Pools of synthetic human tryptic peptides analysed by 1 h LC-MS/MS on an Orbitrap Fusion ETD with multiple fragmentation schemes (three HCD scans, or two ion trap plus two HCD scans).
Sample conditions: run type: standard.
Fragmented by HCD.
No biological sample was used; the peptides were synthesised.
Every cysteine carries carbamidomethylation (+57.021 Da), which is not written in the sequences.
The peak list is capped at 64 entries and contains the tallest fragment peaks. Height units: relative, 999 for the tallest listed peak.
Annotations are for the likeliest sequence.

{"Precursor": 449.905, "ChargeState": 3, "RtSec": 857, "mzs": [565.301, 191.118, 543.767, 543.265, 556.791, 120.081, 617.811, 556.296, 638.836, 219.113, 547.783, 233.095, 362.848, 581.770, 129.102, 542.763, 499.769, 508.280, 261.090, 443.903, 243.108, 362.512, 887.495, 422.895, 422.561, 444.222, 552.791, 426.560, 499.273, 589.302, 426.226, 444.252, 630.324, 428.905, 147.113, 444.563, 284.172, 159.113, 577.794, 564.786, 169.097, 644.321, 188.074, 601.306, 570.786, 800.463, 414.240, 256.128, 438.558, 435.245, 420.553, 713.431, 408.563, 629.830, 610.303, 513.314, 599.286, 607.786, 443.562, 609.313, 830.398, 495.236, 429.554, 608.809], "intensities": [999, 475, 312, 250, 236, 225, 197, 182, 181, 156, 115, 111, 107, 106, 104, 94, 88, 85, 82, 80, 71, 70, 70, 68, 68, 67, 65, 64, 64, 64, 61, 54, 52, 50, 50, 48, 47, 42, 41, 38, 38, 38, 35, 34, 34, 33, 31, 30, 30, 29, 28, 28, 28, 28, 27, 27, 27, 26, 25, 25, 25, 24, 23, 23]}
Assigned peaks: {"immonium F": 120.08, "y1-H2O+": 129.10, "y1+": 147.11, "a2+": 191.12, "b2+": 219.11, "internal NQ": 243.11, "y2+": 284.17, "y11+++": 426.23, "y11+++ 13C": 426.56, "y8-H2O++": 435.25, "p-H2O+++": 443.90, "y8++": 444.25, "y9-H2O++": 499.27, "y9-NH3++": 499.77, "y9++": 508.28, "y4+": 513.31, "y10-H2O++": 556.30, "y10-NH3++": 556.79, "y10++": 565.30, "b11++": 601.31, "y11-H2O++": 629.83, "y11-NH3++": 630.32, "y11++": 638.84, "y6+": 713.43, "y7+": 800.46, "y8+": 887.50}
Assignment: AFNQSSSLTKHK
Posterior probability: 0.99
PTMs: none
Monoisotopic mass: 1346.6943 Da
Share of listed intensity explained: 58%
Backbone bonds with an ion: 9 of 11
Residues whose order the peaks leave open: S7-L8, T9-K10